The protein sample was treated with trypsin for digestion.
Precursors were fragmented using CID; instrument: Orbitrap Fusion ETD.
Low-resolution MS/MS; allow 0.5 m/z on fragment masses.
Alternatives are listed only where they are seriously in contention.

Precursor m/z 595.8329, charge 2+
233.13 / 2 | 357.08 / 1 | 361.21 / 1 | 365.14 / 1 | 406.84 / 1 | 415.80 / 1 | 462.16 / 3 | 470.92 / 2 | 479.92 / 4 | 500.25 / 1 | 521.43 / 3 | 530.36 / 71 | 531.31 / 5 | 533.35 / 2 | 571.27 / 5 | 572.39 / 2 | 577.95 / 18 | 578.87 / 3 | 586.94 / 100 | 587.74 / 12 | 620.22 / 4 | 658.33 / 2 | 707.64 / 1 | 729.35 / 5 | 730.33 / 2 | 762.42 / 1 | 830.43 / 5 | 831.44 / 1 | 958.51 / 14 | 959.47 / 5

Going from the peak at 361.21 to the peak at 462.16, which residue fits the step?
The residue mass of threonine (T) is 101.05, which matches the gap of 100.95.

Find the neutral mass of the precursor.
1189.651 Da, which is the difference m/z − 1.00728 multiplied by 2.

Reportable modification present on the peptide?
Yes; a TMT 6/10/11-plex tag on the N-terminus.

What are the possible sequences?
(+229.16)-QAAASATQTI (confident, 99%)

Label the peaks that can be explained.
y2	233.13
y3	361.21
y4	462.16
y6	620.22
b4	571.27
b5	658.33
b6	729.35
b7	830.43
b8	958.51
parent-H2O++	586.94
b4 13C	572.39
b6 13C	730.33
b7 13C	831.44
b8 13C	959.47

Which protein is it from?
Talin-1 (TLN1, Q9Y490), residues 923 to 932.

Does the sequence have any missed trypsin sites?
Missed sites: 0.

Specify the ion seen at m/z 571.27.
m/z 571.27 = b4; the first 4 residues (QAAA), charge 1+.

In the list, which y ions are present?
y2, y3, y4 and y6.